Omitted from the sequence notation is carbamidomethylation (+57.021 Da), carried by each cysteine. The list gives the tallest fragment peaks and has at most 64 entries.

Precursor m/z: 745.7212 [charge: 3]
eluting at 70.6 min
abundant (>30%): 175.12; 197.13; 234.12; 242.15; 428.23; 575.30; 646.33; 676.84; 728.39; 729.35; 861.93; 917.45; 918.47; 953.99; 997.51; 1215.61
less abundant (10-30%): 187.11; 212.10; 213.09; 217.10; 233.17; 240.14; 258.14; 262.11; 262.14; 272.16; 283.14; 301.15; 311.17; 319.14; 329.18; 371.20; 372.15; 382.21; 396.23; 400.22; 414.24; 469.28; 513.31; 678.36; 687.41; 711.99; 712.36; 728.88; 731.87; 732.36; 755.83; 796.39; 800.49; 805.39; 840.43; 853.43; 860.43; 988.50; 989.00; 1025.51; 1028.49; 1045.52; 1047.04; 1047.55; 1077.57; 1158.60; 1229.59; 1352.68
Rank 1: AAVSALLEQHGLQGDVAFGHSK
Match probability: 99%
Modified residues: none; Formula: C98H155N29O31; Calculated mass: 2234.1444 Da; Precursor error: -1.2 ppm; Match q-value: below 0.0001; Protein match: Unconventional myosin-Ig (MYO1G, B0I1T2); Location: 669-690; Precursor neutral mass: 2234.142 Da
Peaks accounted for: y4 = 428.23 | y5 = 575.30 | y6 = 646.33 | y8 = 860.43 | y9 = 917.45 | y10 = 1045.52 | y11 = 1158.60 | y12 = 1215.61 | y13 = 1352.68 | y13^2+ = 676.84 | y15^2+ = 805.39 | y16^2+ = 861.93 | y17^2+ = 918.47 | y18^2+ = 953.99 | y19^2+ = 997.51 | y20^2+ = 1047.04 | b3 = 242.15 | b4 = 329.18 | b5 = 400.22 | b6 = 513.31 | b11 = 1077.57 | y10-17 = 1028.49 | y14-18^2+ = 731.87 | y14-17^2+ = 732.36 | y15-18^2+ = 796.39 | y19-18^2+ = 988.50 | y19-17^2+ = 989.00 | b4-18 = 311.17 | b5-18 = 382.21 | internal VS = 187.11 | internal AVS-18 = 240.14 | internal AVS = 258.14 | internal SAL = 272.16 | y20^2+ isotope = 1047.55

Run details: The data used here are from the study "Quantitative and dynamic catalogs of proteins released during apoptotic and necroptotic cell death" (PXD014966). Sample: Homo sapiens. The study maps proteins released by human myeloid cells undergoing TNF-induced apoptosis or necroptosis using label-free proteomics in time-course experiments. These runs are total proteomes of cells treated with vehicle, a caspase inhibitor, or TNF plus a SMAC mimetic for 1 to 7 hours. Experimental condition: time: 3 h; method: label-free. Proteins were digested with trypsin. The method of fragmentation was HCD.